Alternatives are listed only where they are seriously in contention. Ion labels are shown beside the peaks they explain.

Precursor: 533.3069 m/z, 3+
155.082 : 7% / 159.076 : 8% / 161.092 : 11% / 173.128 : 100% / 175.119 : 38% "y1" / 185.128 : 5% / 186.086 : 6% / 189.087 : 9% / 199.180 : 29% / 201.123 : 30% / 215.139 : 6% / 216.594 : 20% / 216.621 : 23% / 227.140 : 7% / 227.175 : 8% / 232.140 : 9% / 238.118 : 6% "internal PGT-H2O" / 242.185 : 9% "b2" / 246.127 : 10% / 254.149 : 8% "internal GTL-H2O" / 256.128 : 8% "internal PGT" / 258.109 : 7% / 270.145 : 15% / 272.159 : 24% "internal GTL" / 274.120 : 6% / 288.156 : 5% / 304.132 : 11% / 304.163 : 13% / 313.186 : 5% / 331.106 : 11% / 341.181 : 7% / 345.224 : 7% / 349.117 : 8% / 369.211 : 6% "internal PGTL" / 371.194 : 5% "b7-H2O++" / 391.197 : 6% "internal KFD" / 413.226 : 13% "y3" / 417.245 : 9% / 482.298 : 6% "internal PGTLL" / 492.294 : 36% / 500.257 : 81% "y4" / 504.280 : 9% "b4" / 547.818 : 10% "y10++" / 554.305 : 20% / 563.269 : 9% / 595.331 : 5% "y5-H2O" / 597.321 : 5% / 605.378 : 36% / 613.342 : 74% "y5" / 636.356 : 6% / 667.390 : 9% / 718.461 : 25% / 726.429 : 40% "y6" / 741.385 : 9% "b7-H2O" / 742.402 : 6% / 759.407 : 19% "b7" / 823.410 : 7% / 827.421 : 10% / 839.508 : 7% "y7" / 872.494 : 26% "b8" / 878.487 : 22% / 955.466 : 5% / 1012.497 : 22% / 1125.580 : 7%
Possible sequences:
1. IKFDPGTLLLSTHR [firm]
Modified residues: none; Mass error: +0.1 ppm; Share of listed intensity explained: 40%; Bonds covered: 8 of 13; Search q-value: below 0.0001; Source protein: Vacuolar protein-sorting-associated protein 36 (VPS36, A5PK00); Species: Bos taurus

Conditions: Biological source: Bos taurus. Recorded for this sample: material: anterior pituitary; time: 21 weeks of age. The protein sample was treated with trypsin for digestion. Measured on Q Exactive HF (HCD).